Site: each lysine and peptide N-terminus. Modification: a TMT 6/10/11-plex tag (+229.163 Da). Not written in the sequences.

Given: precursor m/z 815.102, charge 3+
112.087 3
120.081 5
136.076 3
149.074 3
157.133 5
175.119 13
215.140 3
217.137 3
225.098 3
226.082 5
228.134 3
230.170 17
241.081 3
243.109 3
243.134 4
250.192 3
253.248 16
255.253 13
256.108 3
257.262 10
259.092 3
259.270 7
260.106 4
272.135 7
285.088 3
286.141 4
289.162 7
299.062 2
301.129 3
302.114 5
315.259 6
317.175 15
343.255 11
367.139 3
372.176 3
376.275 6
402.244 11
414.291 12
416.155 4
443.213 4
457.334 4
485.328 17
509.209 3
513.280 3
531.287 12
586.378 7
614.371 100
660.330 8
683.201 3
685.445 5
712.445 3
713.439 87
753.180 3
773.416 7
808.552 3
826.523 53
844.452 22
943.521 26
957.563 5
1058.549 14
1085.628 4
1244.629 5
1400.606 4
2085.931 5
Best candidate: LAAEVLMQNWDVALEELNR (0.99)
Molecular formula: C105[13C]4H176N27[15N]O33S
Share of listed intensity explained: 80%
Neutral mass: 2442.284 Da
Annotation: 112.087 immonium R-NH3, 175.119 y1+, 215.140 internal LE-CO, 228.134 internal LN, 230.170 whole tag, 241.081 internal EE-H2O, 243.109 internal QN, 243.134 internal LE, 259.092 internal EE, 260.106 internal MQ, 272.135 y2-NH3+, 286.141 internal DVA, 289.162 y2+, 301.129 internal NW, 302.114 internal WD, 315.259 a1+, 343.255 b1+, 372.176 internal LEE, 402.244 y3+, 414.291 b2+, 416.155 internal NWD, 443.213 internal ALEE, 457.334 a3+, 485.328 b3+, 513.280 y4-H2O+, 531.287 y4+, 586.378 a4+, 614.371 b4+, 660.330 y5+, 685.445 a5+, 713.439 b5+, 773.416 y6+, 826.523 b6+, 844.452 y7+, 943.521 y8+, 957.563 b7+, 1058.549 y9+, 1085.628 b8+, 1244.629 y10+

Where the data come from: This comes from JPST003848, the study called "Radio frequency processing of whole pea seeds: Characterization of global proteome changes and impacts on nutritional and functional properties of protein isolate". organism=Lathyrus oleraceus subsp. oleraceus. Sample conditions: material: seed protein isolate. Proteins were cut into peptides with trypsin. The instrument in this experiment was Q Exactive.